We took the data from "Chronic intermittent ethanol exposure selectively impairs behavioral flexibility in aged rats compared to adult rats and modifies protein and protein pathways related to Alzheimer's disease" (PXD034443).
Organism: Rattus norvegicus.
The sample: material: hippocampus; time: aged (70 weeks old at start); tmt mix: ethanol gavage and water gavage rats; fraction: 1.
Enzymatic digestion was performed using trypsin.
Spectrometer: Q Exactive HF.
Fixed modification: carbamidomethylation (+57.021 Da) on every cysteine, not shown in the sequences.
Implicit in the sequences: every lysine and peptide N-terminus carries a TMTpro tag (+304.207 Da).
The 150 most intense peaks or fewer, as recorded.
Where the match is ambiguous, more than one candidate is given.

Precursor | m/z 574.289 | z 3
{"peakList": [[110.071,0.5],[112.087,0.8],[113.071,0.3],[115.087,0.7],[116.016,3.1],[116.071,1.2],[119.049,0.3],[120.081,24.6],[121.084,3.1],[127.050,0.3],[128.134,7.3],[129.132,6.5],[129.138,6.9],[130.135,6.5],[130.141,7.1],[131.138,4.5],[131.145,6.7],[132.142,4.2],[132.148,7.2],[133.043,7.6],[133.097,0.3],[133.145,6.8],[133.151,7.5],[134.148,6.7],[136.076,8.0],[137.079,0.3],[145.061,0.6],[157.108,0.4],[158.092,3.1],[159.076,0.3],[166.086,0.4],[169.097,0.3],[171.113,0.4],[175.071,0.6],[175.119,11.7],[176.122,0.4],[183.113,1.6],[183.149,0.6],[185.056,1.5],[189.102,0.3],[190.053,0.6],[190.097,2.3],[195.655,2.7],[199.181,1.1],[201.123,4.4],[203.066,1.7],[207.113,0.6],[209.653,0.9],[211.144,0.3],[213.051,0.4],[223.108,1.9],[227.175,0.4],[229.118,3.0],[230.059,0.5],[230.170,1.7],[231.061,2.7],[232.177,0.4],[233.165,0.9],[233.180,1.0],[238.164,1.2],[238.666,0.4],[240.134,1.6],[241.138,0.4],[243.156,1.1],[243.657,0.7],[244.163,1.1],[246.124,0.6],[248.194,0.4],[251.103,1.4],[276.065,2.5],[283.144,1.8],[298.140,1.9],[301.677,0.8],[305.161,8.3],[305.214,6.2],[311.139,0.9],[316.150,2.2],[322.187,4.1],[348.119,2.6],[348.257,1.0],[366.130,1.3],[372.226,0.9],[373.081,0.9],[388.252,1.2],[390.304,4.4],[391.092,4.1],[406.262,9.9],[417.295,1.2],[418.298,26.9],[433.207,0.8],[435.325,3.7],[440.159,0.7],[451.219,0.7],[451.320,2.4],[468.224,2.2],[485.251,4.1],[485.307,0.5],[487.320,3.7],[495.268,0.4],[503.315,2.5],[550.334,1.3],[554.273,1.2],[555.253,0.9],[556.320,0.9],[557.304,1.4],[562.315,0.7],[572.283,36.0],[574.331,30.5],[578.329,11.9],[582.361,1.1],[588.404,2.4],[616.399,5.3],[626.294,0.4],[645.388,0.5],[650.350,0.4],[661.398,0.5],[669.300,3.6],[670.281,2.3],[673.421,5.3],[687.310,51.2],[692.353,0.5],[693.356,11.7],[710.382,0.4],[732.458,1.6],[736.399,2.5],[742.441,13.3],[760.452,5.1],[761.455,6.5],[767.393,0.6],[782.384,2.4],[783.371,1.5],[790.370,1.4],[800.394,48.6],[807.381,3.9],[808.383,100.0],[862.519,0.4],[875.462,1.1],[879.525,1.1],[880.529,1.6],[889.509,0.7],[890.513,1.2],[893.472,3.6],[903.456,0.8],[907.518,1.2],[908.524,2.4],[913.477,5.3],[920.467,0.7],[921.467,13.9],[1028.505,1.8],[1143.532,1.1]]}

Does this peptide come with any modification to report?
No reportable modification.

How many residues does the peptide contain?
It contains 11 residues.

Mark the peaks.
| m/z | ion |
|---|---|
| 112.09 | Imm-R-NH3 |
| 120.08 | Imm-F |
| 121.08 | Imm-F isotope |
| 128.13 | tag reporter |
| 129.13 | tag reporter |
| 129.14 | tag reporter |
| 130.14 | tag reporter |
| 130.14 | tag reporter |
| 131.14 | tag reporter |
| 131.15 | tag reporter |
| 132.14 | tag reporter |
| 132.15 | tag reporter |
| 133.04 | Imm-C(cam) |
| 133.15 | tag reporter |
| 133.15 | tag reporter |
| 134.15 | tag reporter |
| 136.08 | Imm-Y |
| 137.08 | Imm-Y isotope |
| 157.11 | y1-H2O |
| 158.09 | y1-NH3 |
| 175.07 | int DS-CO |
| 175.12 | y1 |
| 176.12 | y1 isotope |
| 185.06 | int DS-H2O |
| 199.18 | int IL-CO |
| 201.12 | int DI-CO |
| 203.07 | int DS |
| 223.11 | int SY-CO |
| 227.18 | int IL |
| 229.12 | int DI |
| 231.06 | int DD |
| 251.10 | int SY |
| 276.07 | int CD |
| 283.14 | int YF-CO |
| 298.14 | int LDS-H2O |
| 305.16 | y2-NH3 |
| 305.21 | cleaved tag |
| 311.14 | int YF |
| 316.15 | int LDS |
| 322.19 | y2 |
| 348.12 | int DSY-H2O |
| 366.13 | int DSY |
| 390.30 | a1 |
| 391.09 | int CDD |
| 418.30 | b1 |
| 468.22 | y3-NH3 |
| 485.25 | y3 |
| 550.33 | a2 |
| 554.27 | y4-H2O |
| 555.25 | y4-NH3 |
| 572.28 | y4 |
| 578.33 | b2 |
| 669.30 | y5-H2O |
| 670.28 | y5-NH3 |
| 687.31 | y5 |
| 693.36 | b3 |
| 782.38 | y6-H2O |
| 783.37 | y6-NH3 |
| 790.37 | b4-H2O |
| 800.39 | y6 |
| 808.38 | b4 |
| 893.47 | a5 |
| 903.46 | b5-H2O |
| 913.48 | y7 |
| 921.47 | b5 |
| 1028.51 | y8 |
| 1143.53 | y9 |

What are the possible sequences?
LCDDILDSYFR
Match confidence: 0.99

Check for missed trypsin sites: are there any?
There are none.

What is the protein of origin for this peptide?
Metaxin (Mtx3, A0ABK0LPS2), residues 232 to 242.

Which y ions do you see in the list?
y1, y2, y3, y4, y5, y6, y7, y8 and y9.

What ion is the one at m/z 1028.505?
m/z 1028.505, ion y8, the last 8 residues (DILDSYFR), charge 1+.